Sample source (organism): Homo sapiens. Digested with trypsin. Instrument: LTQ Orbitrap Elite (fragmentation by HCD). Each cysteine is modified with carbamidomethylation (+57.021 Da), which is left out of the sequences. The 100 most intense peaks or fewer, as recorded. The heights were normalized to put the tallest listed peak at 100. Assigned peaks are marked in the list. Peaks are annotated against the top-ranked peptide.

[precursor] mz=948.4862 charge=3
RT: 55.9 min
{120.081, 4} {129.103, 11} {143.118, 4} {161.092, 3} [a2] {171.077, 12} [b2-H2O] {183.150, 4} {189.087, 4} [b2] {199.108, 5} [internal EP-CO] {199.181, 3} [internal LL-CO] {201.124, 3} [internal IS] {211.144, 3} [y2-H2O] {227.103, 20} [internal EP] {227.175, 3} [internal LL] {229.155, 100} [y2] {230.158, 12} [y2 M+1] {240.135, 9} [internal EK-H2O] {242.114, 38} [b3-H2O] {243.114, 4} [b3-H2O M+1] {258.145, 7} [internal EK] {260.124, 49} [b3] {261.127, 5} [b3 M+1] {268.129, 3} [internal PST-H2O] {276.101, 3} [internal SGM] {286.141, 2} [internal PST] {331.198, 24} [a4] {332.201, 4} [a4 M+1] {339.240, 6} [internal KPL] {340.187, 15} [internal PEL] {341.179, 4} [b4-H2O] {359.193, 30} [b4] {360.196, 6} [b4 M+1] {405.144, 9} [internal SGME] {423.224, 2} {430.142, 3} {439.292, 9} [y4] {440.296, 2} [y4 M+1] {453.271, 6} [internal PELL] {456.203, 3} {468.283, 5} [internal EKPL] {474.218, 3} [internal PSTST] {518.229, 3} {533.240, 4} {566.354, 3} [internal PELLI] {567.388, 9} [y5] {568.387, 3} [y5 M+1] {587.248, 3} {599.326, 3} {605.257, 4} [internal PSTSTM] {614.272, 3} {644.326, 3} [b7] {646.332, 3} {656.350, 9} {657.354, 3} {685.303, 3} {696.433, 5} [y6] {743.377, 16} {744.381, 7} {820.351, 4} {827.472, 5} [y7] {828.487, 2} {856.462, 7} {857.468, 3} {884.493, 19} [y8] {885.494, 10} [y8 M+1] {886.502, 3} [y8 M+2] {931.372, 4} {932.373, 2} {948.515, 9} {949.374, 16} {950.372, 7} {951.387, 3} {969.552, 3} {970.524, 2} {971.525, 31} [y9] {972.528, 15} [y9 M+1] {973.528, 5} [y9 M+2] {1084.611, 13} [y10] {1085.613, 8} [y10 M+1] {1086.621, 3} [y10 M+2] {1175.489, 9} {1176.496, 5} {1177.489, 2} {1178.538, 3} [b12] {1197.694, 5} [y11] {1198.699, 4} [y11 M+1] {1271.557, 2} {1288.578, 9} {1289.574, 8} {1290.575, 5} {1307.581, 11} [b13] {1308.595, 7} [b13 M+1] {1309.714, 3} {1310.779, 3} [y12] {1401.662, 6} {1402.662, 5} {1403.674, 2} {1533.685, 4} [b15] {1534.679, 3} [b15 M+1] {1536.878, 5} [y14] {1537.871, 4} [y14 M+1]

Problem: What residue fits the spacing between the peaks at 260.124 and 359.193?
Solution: gap=99.069; residue=valine (V); residue mass=99.068

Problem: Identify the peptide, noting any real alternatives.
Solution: TSAVPSTSTMSQEPELLISGMEKPLPL
Confidence: high, 99%

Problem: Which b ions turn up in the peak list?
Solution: b2, b3, b4, b7, b12, b13 and b15.